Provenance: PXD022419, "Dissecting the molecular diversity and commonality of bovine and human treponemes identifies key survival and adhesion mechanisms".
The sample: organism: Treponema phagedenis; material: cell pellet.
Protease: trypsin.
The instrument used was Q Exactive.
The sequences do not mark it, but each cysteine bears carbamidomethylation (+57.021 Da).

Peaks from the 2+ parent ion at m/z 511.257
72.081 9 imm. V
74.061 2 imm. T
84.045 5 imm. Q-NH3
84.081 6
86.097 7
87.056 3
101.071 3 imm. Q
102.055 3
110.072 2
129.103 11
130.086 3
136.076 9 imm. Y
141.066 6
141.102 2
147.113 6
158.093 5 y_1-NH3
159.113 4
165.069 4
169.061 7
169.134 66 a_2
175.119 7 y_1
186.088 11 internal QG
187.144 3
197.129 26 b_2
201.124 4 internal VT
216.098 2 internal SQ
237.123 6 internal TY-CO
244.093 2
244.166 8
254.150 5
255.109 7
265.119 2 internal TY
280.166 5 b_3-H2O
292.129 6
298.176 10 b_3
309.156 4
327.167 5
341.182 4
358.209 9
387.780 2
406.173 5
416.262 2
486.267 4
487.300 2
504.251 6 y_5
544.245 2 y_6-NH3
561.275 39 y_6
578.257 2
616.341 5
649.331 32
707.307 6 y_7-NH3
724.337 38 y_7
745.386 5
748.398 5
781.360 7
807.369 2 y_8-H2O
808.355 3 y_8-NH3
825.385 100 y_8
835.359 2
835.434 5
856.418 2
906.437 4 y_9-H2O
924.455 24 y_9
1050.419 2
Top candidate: PVTYGGSQGR, probability 99%
Monoisotopic mass: 1020.4989 Da | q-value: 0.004 | From protein: Glutamate dehydrogenase (gluD, A0A0B7GUB4) | Protein positions: 178-187 | Precursor neutral mass: 1020.499 Da | Residues the ladder does not order: G6-G9